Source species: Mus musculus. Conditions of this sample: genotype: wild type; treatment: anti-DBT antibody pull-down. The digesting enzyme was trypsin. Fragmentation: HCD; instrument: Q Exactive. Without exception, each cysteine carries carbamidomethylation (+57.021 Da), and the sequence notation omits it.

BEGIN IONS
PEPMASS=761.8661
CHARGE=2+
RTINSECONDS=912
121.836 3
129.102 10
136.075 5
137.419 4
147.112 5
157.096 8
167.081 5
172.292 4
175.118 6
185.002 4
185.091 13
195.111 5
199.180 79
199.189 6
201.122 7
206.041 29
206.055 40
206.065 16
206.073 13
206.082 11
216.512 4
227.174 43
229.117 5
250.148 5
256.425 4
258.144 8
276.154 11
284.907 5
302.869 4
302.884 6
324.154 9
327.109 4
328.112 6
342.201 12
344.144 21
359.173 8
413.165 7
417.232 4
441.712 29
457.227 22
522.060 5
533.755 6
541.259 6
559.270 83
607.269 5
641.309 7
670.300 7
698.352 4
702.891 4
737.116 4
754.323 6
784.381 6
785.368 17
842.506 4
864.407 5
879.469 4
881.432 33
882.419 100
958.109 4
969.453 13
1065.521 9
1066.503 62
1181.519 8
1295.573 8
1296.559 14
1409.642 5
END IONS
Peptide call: ILDDPSPPQ(+0.98)PGEEK 95%
Mods: deamidation on Q9 | Precursor error: -1.5 ppm | Intensity explained: 70% | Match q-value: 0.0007 | Species: Mus musculus | Measured neutral mass: 1521.718 Da | Residues the ladder does not order: P8-Q9, P10-E12
Assignments: 147.112 is y1 +K | 276.154 is y2 +E | 559.270 is y5 +PGE | 785.368 is y7 +PQ(+0.98) | 882.419 is y8 +P | 441.712 is y8²⁺ | 969.453 is y9 +S | 1066.503 is y10 +P | 533.755 is y10²⁺ | 1181.519 is y11 +D | 1296.559 is y12 +D | 1409.642 is y13 +L | 227.174 is b2 +IL | 342.201 is b3 +D | 457.227 is b4 +D | 641.309 is b6 +PS | 129.102 is y1-H2O | 258.144 is y2-H2O | 541.259 is y5-H2O | 670.300 is y6-H2O | 864.407 is y8-H2O | 199.180 is a2 | 157.096 is int. PS-CO | 167.081 is int. PS-H2O | 185.091 is int. PS | 195.111 is int. PP | 201.122 is int. LD-CO | 229.117 is int. LD | 324.154 is int. PPQ(+0.98) | 328.112 is int. DDP | 344.144 is int. LDD | 413.165 is int. Q(+0.98)PGE | 607.269 is int. PPQ(+0.98)PGE